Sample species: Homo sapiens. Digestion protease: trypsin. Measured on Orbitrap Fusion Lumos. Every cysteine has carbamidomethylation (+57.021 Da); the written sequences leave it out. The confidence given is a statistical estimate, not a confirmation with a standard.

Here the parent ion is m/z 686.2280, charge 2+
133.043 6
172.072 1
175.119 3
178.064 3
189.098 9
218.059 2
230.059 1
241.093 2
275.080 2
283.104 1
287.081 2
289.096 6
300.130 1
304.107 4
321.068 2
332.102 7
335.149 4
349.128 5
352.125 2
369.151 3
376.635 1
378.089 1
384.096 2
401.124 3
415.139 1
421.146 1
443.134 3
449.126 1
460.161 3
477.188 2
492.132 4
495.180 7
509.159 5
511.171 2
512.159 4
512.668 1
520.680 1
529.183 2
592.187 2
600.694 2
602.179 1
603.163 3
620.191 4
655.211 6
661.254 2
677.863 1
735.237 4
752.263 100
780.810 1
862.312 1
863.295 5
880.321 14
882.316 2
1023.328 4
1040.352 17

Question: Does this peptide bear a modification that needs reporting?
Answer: Negative.

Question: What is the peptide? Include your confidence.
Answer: GGGCCQPCCCR
Reliability: 99%

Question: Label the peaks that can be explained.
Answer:
mz,ion
133.043,immonium C(cam)
172.072,b3
175.119,y1
218.059,internal GC
275.080,internal GGC
289.096,internal CQ
304.107,a4
321.068,internal CC
332.102,b4
335.149,y2
376.635,y5 2+
378.089,internal GCC
449.126,internal CCQ
492.132,b5
495.180,y3
520.680,y7 2+
592.187,y8-NH3 2+
600.694,y8 2+
602.179,b6-H2O
603.163,b6-NH3
620.191,b6
655.211,y4
735.237,y5-NH3
752.263,y5
863.295,y6-NH3
880.321,y6
1023.328,y7-NH3
1040.352,y7

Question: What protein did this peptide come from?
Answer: Keratin-associated protein 2-1 (KRTAP2-1, Q9BYU5), residues 16 to 26 (other genes whose proteins hold it: 2).

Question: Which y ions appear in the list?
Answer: y1, y2, y3, y4, y5, y6, y7 and y8.

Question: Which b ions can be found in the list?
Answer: b3, b4, b5 and b6.